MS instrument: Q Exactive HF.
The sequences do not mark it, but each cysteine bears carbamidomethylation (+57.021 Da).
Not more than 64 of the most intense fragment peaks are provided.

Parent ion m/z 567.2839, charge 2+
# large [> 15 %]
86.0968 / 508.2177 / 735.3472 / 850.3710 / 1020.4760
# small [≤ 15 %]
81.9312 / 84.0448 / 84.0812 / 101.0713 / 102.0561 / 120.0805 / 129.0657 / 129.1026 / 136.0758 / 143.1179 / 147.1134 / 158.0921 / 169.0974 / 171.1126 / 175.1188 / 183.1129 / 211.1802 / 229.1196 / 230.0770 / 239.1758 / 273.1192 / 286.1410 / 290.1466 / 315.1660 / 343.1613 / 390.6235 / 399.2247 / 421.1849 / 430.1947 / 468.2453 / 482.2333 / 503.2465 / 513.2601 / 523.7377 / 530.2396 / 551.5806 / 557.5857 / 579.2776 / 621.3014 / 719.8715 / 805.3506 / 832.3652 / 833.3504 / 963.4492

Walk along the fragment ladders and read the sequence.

The neutral mass of the precursor (m/z 567.2839, 2+) is 1132.553 Da.

y-ion series, C-terminus onward, starting at 19.018 (water plus a proton):
y1 175.1188: +156.1010 = R
y2 290.1466: +115.0278 = D
y3 421.1849: +131.0383 = M
y4 508.2177: +87.0328 = S
y5 621.3014: +113.0837 = L/I
y6 735.3472: +114.0458 = N
y7 850.3710: +115.0238 = possibly D
y8 963.4492: +113.0782 = L/I
y9 1020.4760: +57.0268 = G
Remaining mass between the last y ion and MH+: 113.08 = L/I

Take a proton (1.007) as the start and read the b series from the N-terminus:
b2 171.1126: +170.1053 = a gap, perhaps A + V, or G + L/I
b4 399.2247: +228.1121 = a gap, perhaps D + L/I, or E + V, or M + P
b5 513.2601: +114.0354 = N

Result: LGL[115.0238]NLSMDR, incomplete where a mass is shown. Leu and Ile weigh the same, so both are written L.

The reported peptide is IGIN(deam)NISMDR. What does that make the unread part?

115.0238 Da is N(deam), whose residues add up to 115.027.
The peptide's calculated mass is 1132.555 Da.

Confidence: almost certain
Marked peaks:
Imm-L/I 86.0968
y7 850.3710
y6 735.3472
y4 508.2177
y9 1020.4760
y1 175.1188
a2 143.1179
b2 171.1126
y5 621.3014
y7-NH3 833.3504
int IN(deam)N 343.1613
int N(deam)N 230.0770
y8 963.4492
y3 421.1849
y2 290.1466
y7-H2O 832.3652
int NIS 315.1660
y1-NH3 158.0921
y2-NH3 273.1192
b5 513.2601
int IN(deam) 229.1196
int N(deam)NIS 430.1947
y8^2 482.2333
b4 399.2247
int GIN(deam) 286.1410